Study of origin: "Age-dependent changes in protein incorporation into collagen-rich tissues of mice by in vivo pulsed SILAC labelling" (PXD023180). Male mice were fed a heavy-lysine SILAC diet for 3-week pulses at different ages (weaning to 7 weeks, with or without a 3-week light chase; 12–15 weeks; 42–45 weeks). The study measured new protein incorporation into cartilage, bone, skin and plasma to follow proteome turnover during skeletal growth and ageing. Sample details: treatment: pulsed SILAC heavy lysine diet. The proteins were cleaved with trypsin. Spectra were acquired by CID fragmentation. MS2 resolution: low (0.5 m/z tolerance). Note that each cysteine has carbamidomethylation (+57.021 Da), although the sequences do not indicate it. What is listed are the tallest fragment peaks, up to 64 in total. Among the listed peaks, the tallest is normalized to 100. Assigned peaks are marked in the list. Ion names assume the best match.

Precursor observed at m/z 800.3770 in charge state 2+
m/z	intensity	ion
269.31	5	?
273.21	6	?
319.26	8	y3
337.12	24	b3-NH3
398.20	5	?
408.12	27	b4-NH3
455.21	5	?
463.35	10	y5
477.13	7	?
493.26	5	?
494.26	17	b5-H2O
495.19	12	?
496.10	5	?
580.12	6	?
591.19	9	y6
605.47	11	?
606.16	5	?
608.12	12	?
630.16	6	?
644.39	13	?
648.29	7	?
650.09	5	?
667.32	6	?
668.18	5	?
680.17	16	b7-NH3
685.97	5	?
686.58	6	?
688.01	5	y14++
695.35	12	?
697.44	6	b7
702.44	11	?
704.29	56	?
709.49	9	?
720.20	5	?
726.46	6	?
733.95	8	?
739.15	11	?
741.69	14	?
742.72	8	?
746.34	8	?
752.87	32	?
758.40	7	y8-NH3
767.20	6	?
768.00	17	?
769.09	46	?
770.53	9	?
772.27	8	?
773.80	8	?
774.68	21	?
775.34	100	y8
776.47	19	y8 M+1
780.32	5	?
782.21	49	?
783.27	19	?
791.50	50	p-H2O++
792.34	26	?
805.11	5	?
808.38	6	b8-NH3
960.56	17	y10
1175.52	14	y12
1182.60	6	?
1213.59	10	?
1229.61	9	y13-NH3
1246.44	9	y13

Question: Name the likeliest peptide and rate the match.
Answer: QPQASQGQPSQSGSGR (99%)

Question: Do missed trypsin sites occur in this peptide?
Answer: No missed sites.

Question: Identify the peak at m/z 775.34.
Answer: m/z 775.34 is y8: the last 8 residues (PSQSGSGR), charge 1+.

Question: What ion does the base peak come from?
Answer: The signal at m/z 775.34 corresponds to y8, namely the last 8 residues (PSQSGSGR), charge 1+.

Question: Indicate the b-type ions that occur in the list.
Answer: b7.